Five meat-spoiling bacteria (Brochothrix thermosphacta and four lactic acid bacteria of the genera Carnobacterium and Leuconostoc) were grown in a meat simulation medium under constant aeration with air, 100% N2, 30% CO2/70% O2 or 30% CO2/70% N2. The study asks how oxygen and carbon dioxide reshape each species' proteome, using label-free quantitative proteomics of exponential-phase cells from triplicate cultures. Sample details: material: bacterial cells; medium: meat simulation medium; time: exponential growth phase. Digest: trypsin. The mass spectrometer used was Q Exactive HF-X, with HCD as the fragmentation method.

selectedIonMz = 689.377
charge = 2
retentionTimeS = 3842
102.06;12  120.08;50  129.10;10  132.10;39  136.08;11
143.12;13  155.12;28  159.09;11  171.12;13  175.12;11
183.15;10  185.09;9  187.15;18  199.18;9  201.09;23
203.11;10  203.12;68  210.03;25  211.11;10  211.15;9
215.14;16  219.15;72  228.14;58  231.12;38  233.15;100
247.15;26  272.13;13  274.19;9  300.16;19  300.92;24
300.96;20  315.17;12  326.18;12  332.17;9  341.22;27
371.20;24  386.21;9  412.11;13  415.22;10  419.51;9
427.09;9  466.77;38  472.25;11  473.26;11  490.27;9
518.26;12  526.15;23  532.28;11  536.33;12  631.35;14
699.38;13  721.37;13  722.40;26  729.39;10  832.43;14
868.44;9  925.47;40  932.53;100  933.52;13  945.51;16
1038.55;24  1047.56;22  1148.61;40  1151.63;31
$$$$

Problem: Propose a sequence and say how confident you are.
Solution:
1) FVN[Deamidated]GVISNIAETI (strong)

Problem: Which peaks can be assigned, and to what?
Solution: 102.06 immonium E; 120.08 immonium F; 132.10 y1; 215.14 y2-H2O; 219.15 a2; 233.15 y2; 247.15 b2; 272.13 internal-VN[Deamidated]G; 315.17 internal-ISN; 371.20 internal-VN[Deamidated]GV; 386.21 internal-SNIA; 415.22 y4-H2O; 490.27 a5; 518.26 b5; 631.35 b6; 729.39 y7-H2O; 832.43 b8; 945.51 b9

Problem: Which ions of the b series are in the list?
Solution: b2, b5, b6, b8 and b9.

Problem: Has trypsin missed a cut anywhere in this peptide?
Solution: No, none.

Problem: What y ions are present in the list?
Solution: y1 and y2.

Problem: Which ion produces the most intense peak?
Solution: mz=233.15; ion=y2; description=the last 2 residues (TI), charge 1+